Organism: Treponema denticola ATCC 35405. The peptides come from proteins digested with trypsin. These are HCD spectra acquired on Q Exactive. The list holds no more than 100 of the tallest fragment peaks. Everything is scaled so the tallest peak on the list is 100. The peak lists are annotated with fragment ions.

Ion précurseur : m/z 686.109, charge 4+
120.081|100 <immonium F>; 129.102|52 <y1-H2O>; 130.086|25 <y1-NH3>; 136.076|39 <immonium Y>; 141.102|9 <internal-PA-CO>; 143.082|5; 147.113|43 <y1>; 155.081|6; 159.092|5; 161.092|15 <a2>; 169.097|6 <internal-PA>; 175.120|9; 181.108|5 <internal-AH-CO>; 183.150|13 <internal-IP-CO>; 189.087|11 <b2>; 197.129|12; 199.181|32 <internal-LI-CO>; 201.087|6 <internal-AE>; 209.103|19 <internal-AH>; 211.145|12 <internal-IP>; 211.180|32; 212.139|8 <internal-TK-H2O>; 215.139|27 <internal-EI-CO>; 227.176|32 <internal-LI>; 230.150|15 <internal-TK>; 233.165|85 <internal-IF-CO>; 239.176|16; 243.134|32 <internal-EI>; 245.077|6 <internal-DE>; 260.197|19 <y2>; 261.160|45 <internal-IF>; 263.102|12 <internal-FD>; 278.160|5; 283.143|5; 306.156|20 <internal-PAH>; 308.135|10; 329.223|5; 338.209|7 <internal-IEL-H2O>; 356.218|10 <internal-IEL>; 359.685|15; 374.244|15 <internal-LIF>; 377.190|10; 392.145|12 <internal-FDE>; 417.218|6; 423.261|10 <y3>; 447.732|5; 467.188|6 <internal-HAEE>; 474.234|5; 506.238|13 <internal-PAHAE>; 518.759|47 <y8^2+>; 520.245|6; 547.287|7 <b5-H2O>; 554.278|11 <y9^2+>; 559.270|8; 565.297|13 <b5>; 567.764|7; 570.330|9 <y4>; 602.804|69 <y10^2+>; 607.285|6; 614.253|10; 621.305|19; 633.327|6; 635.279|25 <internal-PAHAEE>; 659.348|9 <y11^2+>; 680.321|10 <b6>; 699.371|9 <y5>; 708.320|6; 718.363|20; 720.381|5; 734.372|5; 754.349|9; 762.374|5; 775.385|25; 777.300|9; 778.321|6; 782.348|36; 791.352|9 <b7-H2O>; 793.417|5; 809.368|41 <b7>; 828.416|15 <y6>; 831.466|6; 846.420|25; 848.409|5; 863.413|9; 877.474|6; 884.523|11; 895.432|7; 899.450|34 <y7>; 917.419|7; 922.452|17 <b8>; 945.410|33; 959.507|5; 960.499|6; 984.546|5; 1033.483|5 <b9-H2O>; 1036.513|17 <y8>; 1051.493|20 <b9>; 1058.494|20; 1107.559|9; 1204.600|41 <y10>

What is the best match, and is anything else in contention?
TSTKFDEIELIFIPAHAEEFYIK
Est. probability: 0.99

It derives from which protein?
Uncharacterized protein (TDE_2712, Q73J64), residues 112 to 134.

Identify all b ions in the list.
b2, b5, b6, b7, b8 and b9.